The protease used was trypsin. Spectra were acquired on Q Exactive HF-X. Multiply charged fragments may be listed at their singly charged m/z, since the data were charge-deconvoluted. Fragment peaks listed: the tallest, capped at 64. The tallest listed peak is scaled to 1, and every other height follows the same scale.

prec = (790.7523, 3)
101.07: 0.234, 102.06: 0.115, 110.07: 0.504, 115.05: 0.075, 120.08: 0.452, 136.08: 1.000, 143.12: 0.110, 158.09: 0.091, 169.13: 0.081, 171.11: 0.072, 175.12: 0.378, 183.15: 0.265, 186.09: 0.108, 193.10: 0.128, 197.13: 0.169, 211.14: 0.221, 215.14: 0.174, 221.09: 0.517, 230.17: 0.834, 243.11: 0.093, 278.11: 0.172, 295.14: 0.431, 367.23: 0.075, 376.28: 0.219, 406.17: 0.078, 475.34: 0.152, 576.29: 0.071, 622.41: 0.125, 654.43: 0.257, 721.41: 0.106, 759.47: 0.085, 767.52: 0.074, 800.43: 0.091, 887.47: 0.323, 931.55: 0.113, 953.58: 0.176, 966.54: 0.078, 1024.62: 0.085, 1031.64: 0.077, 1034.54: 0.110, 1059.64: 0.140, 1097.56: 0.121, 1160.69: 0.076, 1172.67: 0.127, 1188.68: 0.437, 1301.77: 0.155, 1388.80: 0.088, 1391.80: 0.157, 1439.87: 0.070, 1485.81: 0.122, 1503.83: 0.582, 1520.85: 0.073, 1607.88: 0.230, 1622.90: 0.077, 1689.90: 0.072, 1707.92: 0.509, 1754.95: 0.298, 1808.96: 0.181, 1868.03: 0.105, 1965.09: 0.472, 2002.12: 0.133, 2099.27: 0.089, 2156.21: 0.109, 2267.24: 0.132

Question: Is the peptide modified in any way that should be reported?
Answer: Yes. What should be reported: a TMT 6/10/11-plex tag on K10.

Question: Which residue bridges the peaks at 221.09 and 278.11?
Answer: A difference of 57.02 is observed; it matches glycine (G), residue mass 57.02.

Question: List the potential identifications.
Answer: YGGQPLFSEK(tmt)FPTLWSGAR
Reliability: confident, 99%
Alternatives: n/a

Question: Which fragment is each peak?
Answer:
y1: 175.12
y5: 576.29
y8: 887.47
y9: 1034.54
y10: 1391.80
y11: 1520.85
y12: 1607.88
y13: 1754.95
y14: 1868.03
y15: 1965.09
b2: 221.09
b3: 278.11
b4: 406.17
y1-NH3: 158.09
y11-NH3: 1503.83
a2: 193.10
internal-GG: 115.05
internal-PL-CO: 183.15
internal-GQ: 186.09
internal-TL-H2O: 197.13
internal-PL: 211.14
internal-TL: 215.14
internal-GGQ: 243.11
internal-FSEK(tmt): 721.41
internal-PLFSEK(tmt): 931.55
imm. Q: 101.07
imm. E: 102.06
imm. F: 120.08
imm. Y: 136.08
whole tag: 230.17

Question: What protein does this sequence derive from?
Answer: Heterogeneous nuclear ribonucleoprotein U-like protein 2 (HNRNPUL2, Q1KMD3), residues 264 to 282.

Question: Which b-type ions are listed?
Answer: b2, b3 and b4.

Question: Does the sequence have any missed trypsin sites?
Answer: 1 left uncut: after K10.